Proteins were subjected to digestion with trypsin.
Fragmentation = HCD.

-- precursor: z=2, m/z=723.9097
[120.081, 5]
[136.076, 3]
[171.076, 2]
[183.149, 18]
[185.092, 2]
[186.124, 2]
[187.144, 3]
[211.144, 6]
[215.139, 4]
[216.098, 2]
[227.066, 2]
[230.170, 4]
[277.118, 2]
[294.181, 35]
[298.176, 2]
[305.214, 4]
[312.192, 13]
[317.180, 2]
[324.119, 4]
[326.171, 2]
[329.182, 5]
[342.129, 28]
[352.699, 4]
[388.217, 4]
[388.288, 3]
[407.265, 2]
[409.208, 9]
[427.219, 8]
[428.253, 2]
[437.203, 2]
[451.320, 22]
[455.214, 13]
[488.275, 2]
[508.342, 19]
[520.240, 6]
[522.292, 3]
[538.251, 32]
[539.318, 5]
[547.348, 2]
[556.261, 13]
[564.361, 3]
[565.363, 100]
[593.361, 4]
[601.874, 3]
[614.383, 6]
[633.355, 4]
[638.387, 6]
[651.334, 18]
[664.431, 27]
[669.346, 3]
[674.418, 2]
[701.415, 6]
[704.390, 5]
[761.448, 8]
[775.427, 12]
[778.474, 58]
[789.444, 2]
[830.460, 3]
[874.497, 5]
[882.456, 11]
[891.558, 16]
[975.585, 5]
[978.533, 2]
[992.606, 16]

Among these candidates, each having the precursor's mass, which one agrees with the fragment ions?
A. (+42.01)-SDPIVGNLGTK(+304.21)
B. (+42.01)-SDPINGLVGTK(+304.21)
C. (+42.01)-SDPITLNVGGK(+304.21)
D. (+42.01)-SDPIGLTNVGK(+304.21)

(+42.01)-SDPITLNVGGK(+304.21), listed as C. b and y ions with a match: 5 for A, 5 for B, 13 for C and 6 for D.

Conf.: almost certain, 99%
Fragment matches: internal PI-CO (183.149); internal IT-CO (187.144); internal PI (211.144); internal IT (215.139); b2-H2O (227.066); internal PIT-H2O (294.181); cleaved tag (305.214); internal PIT (312.192); b3-H2O (324.119); internal DPI (326.171); internal TLN (329.182); b3 (342.129); a4 (427.219); internal TLNV (428.253); b4-H2O (437.203); y1 (451.320); b4 (455.214); y2 (508.342); b5-H2O (538.251); internal PITLN (539.318); y3-H2O (547.348); b5 (556.261); y3 (565.363); y9-NH3++ (593.361); y9++ (601.874); internal PITLNV (638.387); b6-H2O (651.334); y4 (664.431); b6 (669.346); y5-NH3 (761.448); y5 (778.474); b8 (882.456); y6 (891.558); y7-NH3 (975.585); y7 (992.606)